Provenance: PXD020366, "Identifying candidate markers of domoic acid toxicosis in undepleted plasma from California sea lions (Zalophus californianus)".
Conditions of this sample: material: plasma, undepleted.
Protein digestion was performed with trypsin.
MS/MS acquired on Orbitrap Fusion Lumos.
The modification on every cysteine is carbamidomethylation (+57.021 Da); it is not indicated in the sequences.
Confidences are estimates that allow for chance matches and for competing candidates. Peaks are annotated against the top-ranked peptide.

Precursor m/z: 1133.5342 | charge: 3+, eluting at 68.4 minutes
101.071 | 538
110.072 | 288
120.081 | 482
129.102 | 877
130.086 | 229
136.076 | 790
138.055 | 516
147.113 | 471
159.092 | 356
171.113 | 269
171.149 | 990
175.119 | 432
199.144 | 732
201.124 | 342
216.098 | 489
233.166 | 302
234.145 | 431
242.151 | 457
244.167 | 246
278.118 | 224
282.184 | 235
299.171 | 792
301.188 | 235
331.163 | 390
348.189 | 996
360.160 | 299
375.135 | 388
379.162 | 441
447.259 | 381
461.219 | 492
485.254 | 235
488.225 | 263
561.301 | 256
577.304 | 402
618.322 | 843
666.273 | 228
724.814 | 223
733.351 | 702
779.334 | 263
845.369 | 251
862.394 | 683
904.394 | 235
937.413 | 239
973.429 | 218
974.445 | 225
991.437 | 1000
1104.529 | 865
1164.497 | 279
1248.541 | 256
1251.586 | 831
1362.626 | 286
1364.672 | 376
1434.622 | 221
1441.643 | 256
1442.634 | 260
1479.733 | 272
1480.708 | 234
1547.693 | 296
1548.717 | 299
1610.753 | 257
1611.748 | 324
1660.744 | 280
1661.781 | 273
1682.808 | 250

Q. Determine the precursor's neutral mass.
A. Using (m/z − 1.00728) × 3, the mass is 3397.581 Da.

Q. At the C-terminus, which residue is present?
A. Lysine, i.e. K.

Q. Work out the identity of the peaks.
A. y1 (147.113) | y2 (234.145) | y3 (348.189) | y4 (447.259) | y5 (561.301) | y6 (618.322) | y7 (733.351) | y8 (862.394) | y9 (991.437) | y10 (1104.529) | y11 (1251.586) | y12 (1364.672) | y14 (1610.753) | b2 (199.144) | b5 (577.304) | b12 (1362.626) | b14 (1547.693) | y1-H2O (129.102) | y1-NH3 (130.086) | y3-NH3 (331.163) | y8-NH3 (845.369) | y9-H2O (973.429) | b3-H2O (282.184) | a2 (171.149) | internal VT (201.124) | internal TN (216.098) | internal LQ (242.151) | internal ANL (299.171) | internal MDI (360.160) | internal QMD (375.135) | internal TNY (379.162) | Imm-Q (101.071) | Imm-H (110.072) | Imm-F (120.081) | Imm-Y (136.076) | y14 13C (1611.748)

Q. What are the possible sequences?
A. VVTNYFSAHDNNANLQMDIFLEEDGNVNSK (confidence 90%)

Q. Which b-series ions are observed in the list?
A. b2, b5, b12 and b14.

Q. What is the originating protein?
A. Coagulation factor XIII A chain (F13A1, A0A6J2DP54), residues 335 to 364.